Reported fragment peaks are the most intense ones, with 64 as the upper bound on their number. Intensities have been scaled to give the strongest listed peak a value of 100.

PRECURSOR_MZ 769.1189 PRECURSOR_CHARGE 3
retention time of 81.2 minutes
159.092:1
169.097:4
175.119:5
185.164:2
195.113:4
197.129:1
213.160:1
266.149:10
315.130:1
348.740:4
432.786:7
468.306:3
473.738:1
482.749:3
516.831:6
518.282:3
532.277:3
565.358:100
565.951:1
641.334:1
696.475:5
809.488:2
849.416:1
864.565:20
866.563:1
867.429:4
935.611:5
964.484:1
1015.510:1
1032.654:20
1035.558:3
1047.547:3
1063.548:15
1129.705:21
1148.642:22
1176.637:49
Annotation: 175.119 y(1) +R, 696.475 y(6), 348.740 y(6)^2, 864.565 y(8) +PA, 432.786 y(8)^2, 935.611 y(9) +A, 468.306 y(9)^2, 1032.654 y(10) +P, 516.831 y(10)^2, 1129.705 y(11) +P, 565.358 y(11)^2, 315.130 b(3) +EGQ, 641.334 b(6) +VAR, 867.429 b(8) +PE, 964.484 b(9) +P, 482.749 b(9)^2, 1063.548 b(10) +V, 532.277 b(10)^2, 1176.637 b(11) +I, 849.416 b(8)-H2O, 473.738 b(9)-H2O^2, 1035.558 a(10), 1148.642 a(11), 169.097 int. PA, 185.164 int. VI-CO, 195.113 int. PP, 197.129 int. PV, 213.160 int. VI, 266.149 int. PPA
First choice: EGQVARPEPVIPPAPAPLLVVR
Certainty: near certain
Mass error: +1.3 ppm
Intensity explained: 96%
Bond coverage: 11 of 21
Protein match: Glutathione import ATP-binding protein GsiA (Pden_0609, A1AZM7)
Protein's organism: Paracoccus denitrificans
Neutral mass: 2304.335 Da

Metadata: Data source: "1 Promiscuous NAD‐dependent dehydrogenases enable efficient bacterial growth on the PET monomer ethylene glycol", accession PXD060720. The sample originates from Paracoccus denitrificans SD1. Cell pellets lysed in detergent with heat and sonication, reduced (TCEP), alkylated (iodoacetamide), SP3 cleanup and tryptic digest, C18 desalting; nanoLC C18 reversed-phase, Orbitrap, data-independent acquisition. Sample conditions: material: cells. The sample was digested using trypsin. MS instrument: Orbitrap Exploris 480 | fragmentation: HCD.